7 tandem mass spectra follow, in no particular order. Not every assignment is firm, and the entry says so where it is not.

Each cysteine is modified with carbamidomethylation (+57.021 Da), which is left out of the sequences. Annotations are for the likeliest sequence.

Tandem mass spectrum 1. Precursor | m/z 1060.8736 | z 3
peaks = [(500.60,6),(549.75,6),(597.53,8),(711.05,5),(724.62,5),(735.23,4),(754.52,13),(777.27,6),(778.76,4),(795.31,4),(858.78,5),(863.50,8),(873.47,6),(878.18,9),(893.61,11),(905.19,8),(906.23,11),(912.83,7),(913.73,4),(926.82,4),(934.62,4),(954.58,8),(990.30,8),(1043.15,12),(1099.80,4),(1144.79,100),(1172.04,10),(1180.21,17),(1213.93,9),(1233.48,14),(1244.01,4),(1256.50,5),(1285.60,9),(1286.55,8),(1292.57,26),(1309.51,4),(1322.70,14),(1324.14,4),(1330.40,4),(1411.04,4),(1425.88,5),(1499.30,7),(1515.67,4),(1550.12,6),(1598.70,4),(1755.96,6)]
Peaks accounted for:
500.60 y4
597.53 y5
1213.93 y10
1425.88 y12
1144.79 y20^2+
893.61 b9
1755.96 b17
724.62 b8-H3PO4
1244.01 b24-H3PO4^2+
1292.57 b25-H3PO4^2+
1172.04 b22^2+ or y21-NH3^2+
Ranking:
  S(+79.97)ATVNGLVAPPQQNQAVVLDPYLQPPEVR - likely
  SAT(+79.97)VNGLVAPPQQNQAVVLDPYLQPPEVR - unlikely

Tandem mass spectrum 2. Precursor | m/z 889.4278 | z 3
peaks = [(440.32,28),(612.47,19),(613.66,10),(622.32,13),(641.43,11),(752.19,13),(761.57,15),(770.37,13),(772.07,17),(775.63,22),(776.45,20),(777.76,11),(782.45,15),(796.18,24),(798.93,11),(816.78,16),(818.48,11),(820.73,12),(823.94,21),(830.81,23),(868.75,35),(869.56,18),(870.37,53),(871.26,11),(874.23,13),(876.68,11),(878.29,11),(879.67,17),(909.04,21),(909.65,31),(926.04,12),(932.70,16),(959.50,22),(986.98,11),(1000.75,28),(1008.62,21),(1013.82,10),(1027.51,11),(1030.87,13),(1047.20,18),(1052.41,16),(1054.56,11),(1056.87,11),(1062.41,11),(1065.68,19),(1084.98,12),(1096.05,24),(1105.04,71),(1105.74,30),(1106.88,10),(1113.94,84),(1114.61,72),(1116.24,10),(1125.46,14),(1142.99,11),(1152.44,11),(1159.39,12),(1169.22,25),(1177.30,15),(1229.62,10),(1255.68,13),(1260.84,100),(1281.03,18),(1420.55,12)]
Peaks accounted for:
440.32 y4
909.65 y9
1008.62 y10
1065.68 y11
770.37 y18^2+
1000.75 y23^2+
879.67 b20^2+
1260.84 b28^2+
959.50 b10-H3PO4
830.81 b20-H3PO4^2+
870.37 b20-H2O^2+
1105.04 b25-H2O^2+
1113.94 b25^2+ or b26-H3PO4^2+
Ranking:
  S(+79.97)IGDLTAFTAASGGGAGSGVDPGSLPPVK - possible
  SIGDLTAFTAAS(+79.97)GGGAGSGVDPGSLPPVK - unlikely
  SIGDLTAFT(+79.97)AASGGGAGSGVDPGSLPPVK - unlikely
  SIGDLT(+79.97)AFTAASGGGAGSGVDPGSLPPVK - unlikely

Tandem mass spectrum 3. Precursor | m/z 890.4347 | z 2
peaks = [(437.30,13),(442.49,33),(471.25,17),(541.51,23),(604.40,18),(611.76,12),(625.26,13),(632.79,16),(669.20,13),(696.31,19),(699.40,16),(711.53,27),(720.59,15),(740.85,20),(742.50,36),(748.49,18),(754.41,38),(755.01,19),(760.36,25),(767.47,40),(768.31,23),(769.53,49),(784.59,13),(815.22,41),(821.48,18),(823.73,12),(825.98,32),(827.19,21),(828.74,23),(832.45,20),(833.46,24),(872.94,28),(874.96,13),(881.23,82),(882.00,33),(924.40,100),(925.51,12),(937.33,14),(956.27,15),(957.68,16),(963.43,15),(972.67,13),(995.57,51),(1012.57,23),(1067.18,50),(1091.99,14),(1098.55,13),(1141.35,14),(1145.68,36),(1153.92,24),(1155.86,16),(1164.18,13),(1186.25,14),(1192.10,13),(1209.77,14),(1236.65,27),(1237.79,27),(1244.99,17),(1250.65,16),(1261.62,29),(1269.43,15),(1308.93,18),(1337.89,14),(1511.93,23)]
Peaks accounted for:
924.40 y8
995.57 y9
1236.65 y12
825.98 y18^2+
769.53 y7-H3PO4
541.51 y11-H3PO4^2+
1209.77 y13-H3PO4
1337.89 y15-H3PO4
696.31 b9-H2O
767.47 b10-H2O
881.23 prec-H2O^2+
768.31 b10-H2O M+1
925.51 y8 M+1
Ranking:
  EGSAGAAGLAAGPSLTT(+79.97)IR - likely
  EGSAGAAGLAAGPS(+79.97)LTTIR - unlikely
  EGSAGAAGLAAGPSLT(+79.97)TIR - unlikely

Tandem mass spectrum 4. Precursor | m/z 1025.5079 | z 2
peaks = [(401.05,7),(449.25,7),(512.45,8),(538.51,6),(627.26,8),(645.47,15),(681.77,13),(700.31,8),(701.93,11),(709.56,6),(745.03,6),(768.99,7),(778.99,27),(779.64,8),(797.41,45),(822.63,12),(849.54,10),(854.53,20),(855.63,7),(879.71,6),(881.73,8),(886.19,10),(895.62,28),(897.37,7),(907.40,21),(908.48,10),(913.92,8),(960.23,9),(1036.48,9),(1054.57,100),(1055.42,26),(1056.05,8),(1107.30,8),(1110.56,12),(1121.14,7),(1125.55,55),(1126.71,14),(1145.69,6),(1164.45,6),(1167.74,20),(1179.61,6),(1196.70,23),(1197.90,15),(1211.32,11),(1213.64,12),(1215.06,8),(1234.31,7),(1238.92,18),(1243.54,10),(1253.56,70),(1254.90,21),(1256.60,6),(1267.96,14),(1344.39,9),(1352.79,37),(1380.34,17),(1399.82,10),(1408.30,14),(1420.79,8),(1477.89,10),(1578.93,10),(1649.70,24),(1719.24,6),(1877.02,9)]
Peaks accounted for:
401.05 y3
886.19 y8
1054.57 y10
1125.55 y11
1196.70 y12
1253.56 y13
1352.79 y14
797.41 b8
854.53 b9
1164.45 b13
1578.93 b17
1649.70 b18
1036.48 y10-H2O
1179.61 y12-NH3
1254.90 y14-H3PO4
779.64 b8-H2O
907.40 b10-H2O
627.26 y6-NH3 or y13^2+
855.63 b9 M+1
908.48 b10-H2O M+1
1055.42 y10 M+1
1126.71 y11 M+1
1197.90 y12 M+1
Ranking:
  AVDLADLVGAAPAELTAASS(+79.97)K - likely
  AVDLADLVGAAPAELTAAS(+79.97)SK - unlikely

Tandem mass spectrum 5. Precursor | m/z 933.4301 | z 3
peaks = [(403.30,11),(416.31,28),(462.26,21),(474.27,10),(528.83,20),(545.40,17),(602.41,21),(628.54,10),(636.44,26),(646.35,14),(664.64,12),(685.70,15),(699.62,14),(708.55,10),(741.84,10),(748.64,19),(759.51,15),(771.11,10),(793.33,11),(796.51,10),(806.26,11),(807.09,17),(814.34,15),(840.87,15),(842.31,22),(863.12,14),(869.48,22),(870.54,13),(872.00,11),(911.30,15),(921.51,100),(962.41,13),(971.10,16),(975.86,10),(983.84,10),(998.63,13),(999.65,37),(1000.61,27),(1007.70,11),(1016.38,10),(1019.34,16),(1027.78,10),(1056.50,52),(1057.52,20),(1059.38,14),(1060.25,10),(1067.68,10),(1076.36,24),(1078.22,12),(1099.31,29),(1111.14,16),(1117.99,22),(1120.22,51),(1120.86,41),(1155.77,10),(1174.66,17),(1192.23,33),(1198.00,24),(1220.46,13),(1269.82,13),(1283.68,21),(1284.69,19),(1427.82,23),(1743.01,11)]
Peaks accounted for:
416.31 y4
602.41 y5
999.65 y10
1056.50 y11
528.83 y11^2+
664.64 y14^2+
1007.70 y22^2+
1120.22 y24^2+
1155.77 y25^2+
842.31 b8
1016.38 b10
1743.01 b18
872.00 b18^2+
1099.31 b24^2+
1192.23 b25^2+
462.26 b5-H3PO4
863.12 b18-H2O^2+
1220.46 b27-H3PO4^2+ or b26^2+
1057.52 y11 M+1
Ranking:
  SYS(+79.97)AAPQGSSPGTSLASLGPGSGVWGPSR - possible
  SY(+79.97)SAAPQGSSPGTSLASLGPGSGVWGPSR - unlikely
  S(+79.97)YSAAPQGSSPGTSLASLGPGSGVWGPSR - unlikely

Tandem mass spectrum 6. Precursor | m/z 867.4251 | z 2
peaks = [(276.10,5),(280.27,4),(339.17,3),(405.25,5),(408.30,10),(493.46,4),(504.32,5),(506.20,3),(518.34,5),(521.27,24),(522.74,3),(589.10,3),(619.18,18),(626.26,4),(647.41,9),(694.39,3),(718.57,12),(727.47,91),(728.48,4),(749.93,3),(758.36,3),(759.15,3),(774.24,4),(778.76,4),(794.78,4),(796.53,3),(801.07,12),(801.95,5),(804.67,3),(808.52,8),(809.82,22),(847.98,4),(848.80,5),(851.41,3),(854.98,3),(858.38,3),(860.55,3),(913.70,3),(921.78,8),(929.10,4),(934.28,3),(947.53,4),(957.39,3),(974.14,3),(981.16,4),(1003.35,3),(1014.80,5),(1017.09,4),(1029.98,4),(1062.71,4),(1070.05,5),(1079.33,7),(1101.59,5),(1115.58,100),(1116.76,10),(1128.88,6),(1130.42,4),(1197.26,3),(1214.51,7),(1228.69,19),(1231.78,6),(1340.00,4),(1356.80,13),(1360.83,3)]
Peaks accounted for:
276.10 y2
405.25 y3
518.34 y4
647.41 y5
860.55 y7
947.53 y8
1115.58 y10
1228.69 y11
1356.80 y12
727.47 y13^2+
506.20 b4
619.18 b5
718.57 y13-H2O^2+
280.27 b3-H3PO4
408.30 b4-H3PO4
521.27 b5-H3PO4
1231.78 b12-H3PO4
1360.83 b13-H3PO4
1116.76 y10 M+1
Ranking:
  S(+79.97)LPQIPASNVELETR - confident

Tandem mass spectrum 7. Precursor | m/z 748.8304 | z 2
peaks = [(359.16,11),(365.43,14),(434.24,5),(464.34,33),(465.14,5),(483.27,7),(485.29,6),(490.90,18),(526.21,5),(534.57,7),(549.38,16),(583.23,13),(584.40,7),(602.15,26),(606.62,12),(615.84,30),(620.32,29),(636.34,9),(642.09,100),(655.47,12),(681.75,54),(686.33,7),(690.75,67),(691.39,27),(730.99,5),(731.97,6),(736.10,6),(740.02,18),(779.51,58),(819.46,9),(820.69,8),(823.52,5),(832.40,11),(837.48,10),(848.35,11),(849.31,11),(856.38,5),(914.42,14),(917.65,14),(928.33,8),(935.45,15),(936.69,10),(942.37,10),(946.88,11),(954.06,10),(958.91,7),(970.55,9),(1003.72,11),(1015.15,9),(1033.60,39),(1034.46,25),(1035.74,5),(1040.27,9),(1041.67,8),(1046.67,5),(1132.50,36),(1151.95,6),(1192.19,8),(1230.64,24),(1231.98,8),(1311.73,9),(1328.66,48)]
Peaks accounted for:
359.16 y3
526.21 y4
583.23 y5
779.51 y7
1033.60 y9
1132.50 y10
1328.66 y12
365.43 b4
464.34 b5
914.42 b9
485.29 y5-H3PO4
848.35 y8-H3PO4
928.33 y8-H2O
935.45 y9-H3PO4
1230.64 y12-H3PO4
620.32 b7-H3PO4
740.02 prec-H2O^2+
Ranking:
  APPVVSS(+79.97)PVGS(+79.97)PSR - probable
  APPVVS(+79.97)SPVGS(+79.97)PSR - unlikely

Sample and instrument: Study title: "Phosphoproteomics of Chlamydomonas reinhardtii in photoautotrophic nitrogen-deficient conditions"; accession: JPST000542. Phosphopeptide-enriched digests of Chlamydomonas cells analysed by LC-MS/MS on an LTQ Orbitrap. Digestion of the proteins employed trypsin. Analysis was carried out on LTQ Orbitrap. Fragment masses are of low resolution, good to about 0.5 m/z.